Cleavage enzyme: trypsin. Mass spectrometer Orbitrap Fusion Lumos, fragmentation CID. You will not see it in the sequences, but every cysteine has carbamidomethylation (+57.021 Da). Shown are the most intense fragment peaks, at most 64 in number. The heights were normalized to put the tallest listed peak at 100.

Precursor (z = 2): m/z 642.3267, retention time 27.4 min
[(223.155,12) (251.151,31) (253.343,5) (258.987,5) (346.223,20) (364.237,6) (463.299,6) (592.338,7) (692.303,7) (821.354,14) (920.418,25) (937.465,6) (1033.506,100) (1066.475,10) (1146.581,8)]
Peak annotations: 692.303 (y6); 821.354 (y7 +E); 920.418 (y8 +V); 1033.506 (y9 +L); 1146.581 (y10 +I); 251.151 (b2 +HI); 364.237 (b3 +L); 463.299 (b4 +V); 592.338 (b5 +E); 937.465 (b8 +TED); 346.223 (b3-H2O); 223.155 (a2)
Possible peptides:
1. HILVETEDEAK [secure]
Error: -1.3 ppm | Intensity explained: 92% | Stretches of unproven order: T6-D8, E9-K11